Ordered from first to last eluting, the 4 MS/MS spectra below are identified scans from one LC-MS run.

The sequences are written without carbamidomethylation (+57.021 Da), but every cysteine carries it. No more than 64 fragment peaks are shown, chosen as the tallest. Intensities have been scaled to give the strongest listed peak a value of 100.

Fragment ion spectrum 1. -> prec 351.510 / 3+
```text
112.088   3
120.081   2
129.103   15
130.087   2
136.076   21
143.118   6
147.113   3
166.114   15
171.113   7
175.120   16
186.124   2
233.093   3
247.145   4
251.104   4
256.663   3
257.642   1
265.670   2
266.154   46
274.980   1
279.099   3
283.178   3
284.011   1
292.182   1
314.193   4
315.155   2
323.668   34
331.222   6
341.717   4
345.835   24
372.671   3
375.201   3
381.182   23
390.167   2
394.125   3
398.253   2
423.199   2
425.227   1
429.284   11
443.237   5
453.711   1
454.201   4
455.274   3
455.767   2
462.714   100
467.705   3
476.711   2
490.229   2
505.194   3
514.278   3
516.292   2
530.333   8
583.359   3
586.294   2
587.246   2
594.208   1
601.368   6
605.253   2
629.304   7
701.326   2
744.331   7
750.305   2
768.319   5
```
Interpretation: KYDDAERR (confidence 99%)
Peak labels: 112.088 R-17 immonium | 136.076 Y immonium | 166.114 y2^2+ | 175.120 y1 | 251.104 int(YD-28) | 257.642 y4-17^2+ | 266.154 y4^2+ | 279.099 int(YD) | 314.193 y2-17 | 315.155 y5-17^2+ | 323.668 y5^2+ | 331.222 y2 | 345.835 parent-17^3+ | 372.671 y6-17^2+ | 381.182 y6^2+ | 390.167 b3-17 | 394.125 int(YDD) | 443.237 y3-17 | 453.711 y7-18^2+ | 454.201 y7-17^2+ | 462.714 y7^2+ | 505.194 b4-17 | 514.278 y4-17 | 629.304 y5-17 | 744.331 y6-17

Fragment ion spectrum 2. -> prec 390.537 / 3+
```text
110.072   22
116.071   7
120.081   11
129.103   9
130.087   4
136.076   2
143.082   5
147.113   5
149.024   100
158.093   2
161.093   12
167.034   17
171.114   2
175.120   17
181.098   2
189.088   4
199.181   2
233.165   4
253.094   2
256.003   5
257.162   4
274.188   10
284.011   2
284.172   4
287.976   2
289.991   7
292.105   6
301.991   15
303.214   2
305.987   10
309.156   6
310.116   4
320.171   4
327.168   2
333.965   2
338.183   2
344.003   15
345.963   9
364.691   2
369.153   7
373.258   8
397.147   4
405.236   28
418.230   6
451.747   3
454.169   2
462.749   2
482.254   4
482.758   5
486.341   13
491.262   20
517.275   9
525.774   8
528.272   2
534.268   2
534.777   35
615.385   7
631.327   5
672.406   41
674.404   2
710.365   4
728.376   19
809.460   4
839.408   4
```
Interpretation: TSGDHGELVVR (confidence 99%)
Peak labels: 110.072 H immonium | 158.093 y1-17 | 161.093 a2 | 175.120 y1 | 189.088 b2 | 253.094 int(DH) | 257.162 y2-17 | 274.188 y2 | 310.116 int(GDH) | 373.258 y3 | 397.147 int(SGDH) | 405.236 y7^2+ | 462.749 y8^2+ | 482.254 y9-18^2+ | 482.758 y9-18^2+ 13C | 486.341 y4 | 491.262 y9^2+ | 525.774 y10-18^2+ | 534.777 y10^2+ | 615.385 y5 | 672.406 y6 | 809.460 y7

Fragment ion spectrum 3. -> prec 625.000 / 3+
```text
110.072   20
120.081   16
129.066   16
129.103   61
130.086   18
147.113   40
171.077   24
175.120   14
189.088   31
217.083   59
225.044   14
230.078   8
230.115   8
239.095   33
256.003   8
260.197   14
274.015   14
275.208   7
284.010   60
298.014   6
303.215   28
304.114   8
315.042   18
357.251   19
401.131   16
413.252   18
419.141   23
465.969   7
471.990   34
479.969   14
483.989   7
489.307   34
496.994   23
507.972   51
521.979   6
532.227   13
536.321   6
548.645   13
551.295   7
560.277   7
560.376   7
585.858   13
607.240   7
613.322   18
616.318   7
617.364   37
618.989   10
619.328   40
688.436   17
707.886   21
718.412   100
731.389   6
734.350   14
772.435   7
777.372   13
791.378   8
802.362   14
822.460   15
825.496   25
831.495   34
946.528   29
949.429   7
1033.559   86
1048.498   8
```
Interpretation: (ac)-PKVEKTDSDLTQTQLK (confidence 90%)
Peak labels: 129.103 y1-18 | 130.086 y1-17 | 147.113 y1 | 260.197 y2 | 304.114 int(TDS) | 419.141 int(TDSD) | 489.307 y4 | 616.318 y11-18^2+ | 617.364 y5 | 619.328 parent-17^3+ | 718.412 y6 | 831.495 y7 | 946.528 y8 | 1033.559 y9
Probably mixed in: NDTKEDVFVHQTAIKK [z=3] - 230.078 b2 | 275.208 y2 | 560.376 y5 | 688.436 y6 | 802.362 b7 | 825.496 y7 | 949.429 b8 | 1048.498 b9

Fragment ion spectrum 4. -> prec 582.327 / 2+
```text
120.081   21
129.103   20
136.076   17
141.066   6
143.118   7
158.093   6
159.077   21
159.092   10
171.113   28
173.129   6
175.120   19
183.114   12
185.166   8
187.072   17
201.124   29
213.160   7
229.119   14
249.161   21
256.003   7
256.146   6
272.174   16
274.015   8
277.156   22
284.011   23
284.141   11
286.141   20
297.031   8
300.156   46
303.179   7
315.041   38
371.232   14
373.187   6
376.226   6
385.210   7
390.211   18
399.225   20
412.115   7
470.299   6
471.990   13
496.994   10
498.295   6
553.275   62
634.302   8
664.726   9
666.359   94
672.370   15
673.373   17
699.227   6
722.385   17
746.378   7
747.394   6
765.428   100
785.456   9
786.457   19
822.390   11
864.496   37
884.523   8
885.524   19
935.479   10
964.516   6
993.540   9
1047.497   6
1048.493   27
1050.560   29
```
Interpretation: LGEVVLYSGAR (confidence 99%)
Peak labels: 136.076 Y immonium | 143.118 a2 | 158.093 y1-17 | 159.077 int(GE-28) | 171.113 b2 | 175.120 y1 | 185.166 int(VL-28) | 187.072 int(GE) | 201.124 int(EV-28) | 213.160 int(VL) | 229.119 int(EV) | 249.161 int(LY-28) | 277.156 int(LY) | 286.141 int(GEV) | 300.156 b3 | 303.179 y3 | 371.232 a4 | 373.187 y4-17 | 376.226 int(VLY) | 385.210 int(GEVV) | 390.211 y4 | 399.225 b4 | 470.299 a5 | 498.295 b5 | 553.275 y5 | 666.359 y6 | 765.428 y7 | 864.496 y8 | 993.540 y9 | 1050.560 y10

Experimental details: Organism: Homo sapiens. The technique used to fragment the peptides was HCD.